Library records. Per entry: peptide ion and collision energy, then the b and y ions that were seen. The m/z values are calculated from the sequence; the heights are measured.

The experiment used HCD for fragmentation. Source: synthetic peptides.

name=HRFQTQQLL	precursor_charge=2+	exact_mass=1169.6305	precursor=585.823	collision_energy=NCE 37
- 132.102 (51) [y1]
- 294.167 (44) [b2]
- 399.704 (100) [b6^2]
- 463.733 (37) [b7^2]
- 569.294 (32) [b4]
- 798.401 (67) [b6]
- 926.459 (46) [b7]

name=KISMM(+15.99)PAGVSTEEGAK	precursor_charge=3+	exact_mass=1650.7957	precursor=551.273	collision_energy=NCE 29
- 147.113 (11) [y1]
- 218.150 (2) [y2]
- 275.171 (9) [y3]
- 304.151 (1) [b5^2]
- 352.677 (8) [b6^2]
- 361.172 (7) [y7^2]
- 388.196 (3) [b7^2]
- 404.214 (8) [y4]
- 410.706 (2) [y8^2]
- 416.706 (7) [b8^2]
- 466.241 (2) [b9^2]
- 509.757 (4) [b10^2]
- 523.262 (11) [y11^2]
- 533.257 (23) [y5]
- 607.294 (43) [b5]
- 634.304 (23) [y6]
- 704.347 (3) [b6]
- 721.336 (100) [y7]
- 775.384 (21) [b7]
- 820.405 (8) [y8]
- 832.406 (56) [b8]
- 877.426 (31) [y9]
- 931.474 (10) [b9]
- 948.463 (8) [y10]
- 1045.516 (4) [y11]

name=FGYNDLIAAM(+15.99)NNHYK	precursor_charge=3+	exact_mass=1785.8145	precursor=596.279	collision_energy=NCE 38
- 147.113 (92) [y1]
- 205.097 (61) [b2]
- 310.176 (47) [y2]
- 368.160 (14) [b3]
- 411.682 (9) [y6^2]
- 447.235 (46) [y3]
- 482.203 (18) [b4]
- 482.719 (22) [y8^2]
- 561.278 (25) [y4]
- 595.803 (6) [y10^2]
- 597.230 (37) [b5]
- 675.321 (33) [y5]
- 710.314 (17) [b6]
- 822.356 (29) [y6]
- 893.393 (49) [y7]
- 964.431 (100) [y8]
- 1077.515 (29) [y9]
- 1190.599 (5) [y10]

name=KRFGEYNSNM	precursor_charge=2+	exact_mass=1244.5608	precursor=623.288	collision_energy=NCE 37
- 150.058 (47) [y1]
- 264.101 (28) [y2]
- 285.203 (24) [b2]
- 351.133 (5) [y3]
- 391.203 (19) [b6^2]
- 432.272 (5) [b3]
- 448.225 (27) [b7^2]
- 489.293 (14) [b4]
- 491.741 (21) [b8^2]
- 548.762 (8) [b9^2]
- 618.336 (100) [b5]
- 781.399 (58) [b6]
- 895.442 (93) [b7]
- 982.474 (30) [b8]
- 1096.517 (28) [b9]
- 1117.473 (6) [y9]

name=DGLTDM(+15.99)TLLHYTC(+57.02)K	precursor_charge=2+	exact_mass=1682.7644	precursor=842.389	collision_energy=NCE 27
- 147.113 (18) [y1]
- 173.056 (12) [b2]
- 286.140 (42) [b3]
- 307.143 (42) [y2]
- 387.187 (35) [b4]
- 408.191 (63) [y3]
- 571.254 (46) [y4]
- 591.786 (16) [y9^2]
- 649.299 (21) [y10^2]
- 699.823 (100) [y11^2]
- 708.313 (70) [y5]
- 756.365 (14) [y12^2]
- 784.876 (51) [y13^2]
- 821.397 (50) [y6]
- 934.482 (22) [y7]
- 976.466 (17) [b9]
- 1035.529 (25) [y8]
- 1113.525 (26) [b10]
- 1182.565 (30) [y9]
- 1276.588 (25) [b11]
- 1297.592 (48) [y10]
- 1398.639 (34) [y11]

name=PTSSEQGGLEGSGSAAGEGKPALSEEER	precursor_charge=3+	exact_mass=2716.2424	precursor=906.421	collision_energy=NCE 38
- 175.119 (16) [y1]
- 199.108 (12) [b2]
- 286.140 (6) [b3]
- 304.162 (16) [y2]
- 373.172 (4) [b4]
- 433.204 (7) [y3]
- 465.730 (3) [y8^2]
- 502.214 (6) [b5]
- 562.247 (4) [y4]
- 630.273 (5) [b6]
- 649.279 (15) [y5]
- 722.357 (2) [y14^2]
- 744.316 (5) [b8]
- 762.363 (10) [y6]
- 765.873 (1) [y15^2]
- 794.384 (1) [y16^2]
- 833.400 (9) [y7]
- 837.900 (1) [y17^2]
- 857.400 (4) [b9]
- 866.411 (3) [y18^2]
- 930.453 (100) [y8]
- 986.443 (3) [b10]
- 1043.464 (2) [b11]
- 1044.496 (2) [y22^2]
- 1058.548 (5) [y9]
- 1115.569 (17) [y10]
- 1244.612 (4) [y11]
- 1301.633 (17) [y12]
- 1372.670 (11) [y13]
- 1443.707 (5) [y14]
- 1530.740 (3) [y15]
- 1587.761 (4) [y16]
- 1674.793 (2) [y17]
- 1731.814 (2) [y18]